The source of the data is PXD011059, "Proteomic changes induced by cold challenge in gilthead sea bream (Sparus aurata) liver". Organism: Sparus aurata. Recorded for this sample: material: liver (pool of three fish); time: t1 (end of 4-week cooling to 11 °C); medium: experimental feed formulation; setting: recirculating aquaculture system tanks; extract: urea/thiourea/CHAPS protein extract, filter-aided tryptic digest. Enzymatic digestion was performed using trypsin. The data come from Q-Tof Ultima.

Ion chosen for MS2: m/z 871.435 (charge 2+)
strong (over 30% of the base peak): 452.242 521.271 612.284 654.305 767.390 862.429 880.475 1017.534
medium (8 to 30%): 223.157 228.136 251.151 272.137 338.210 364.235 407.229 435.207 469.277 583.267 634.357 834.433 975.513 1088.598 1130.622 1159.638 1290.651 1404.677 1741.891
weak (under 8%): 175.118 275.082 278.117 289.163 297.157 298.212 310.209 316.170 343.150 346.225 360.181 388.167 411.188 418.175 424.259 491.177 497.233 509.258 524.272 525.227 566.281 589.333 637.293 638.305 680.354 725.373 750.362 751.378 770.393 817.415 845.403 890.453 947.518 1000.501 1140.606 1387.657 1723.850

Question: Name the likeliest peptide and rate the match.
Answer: (pyro)-QLLNC(cam)LHIIAMYNR
Chance of being right: 99%
Also possible: -

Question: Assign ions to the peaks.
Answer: 767.39 y6; 1017.53 y8; 880.48 y7; 654.31 y5; 612.28 b5; 862.43 b7; 1130.62 y9; 834.43 a7; 583.27 y4; 975.51 b8; 1741.89 parent; 338.21 b3; 228.14 internal LN; 251.15 internal LH; 1088.60 b9; 223.16 internal LH-CO; 1159.64 b10; 272.14 y2-NH3; 364.24 internal LHI; 388.17 internal LNC(cam); 1000.50 y8-NH3; 275.08 internal NC(cam); 289.16 y2; 845.40 b7-NH3; 947.52 a8; 175.12 y1; 750.36 y6-NH3; 525.23 internal NC(cam)LH; 1387.66 y11-NH3; 316.17 internal IAM; 278.12 internal YN; 298.21 internal IIA; 725.37 b6

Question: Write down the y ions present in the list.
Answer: y1, y2, y4, y5, y6, y7, y8 and y9.

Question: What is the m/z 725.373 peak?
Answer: m/z 725.373 is labelled b6, which refers to the first 6 residues (QLLNCL), charge 1+.

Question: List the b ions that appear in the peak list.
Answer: b3, b5, b6, b7, b8, b9 and b10.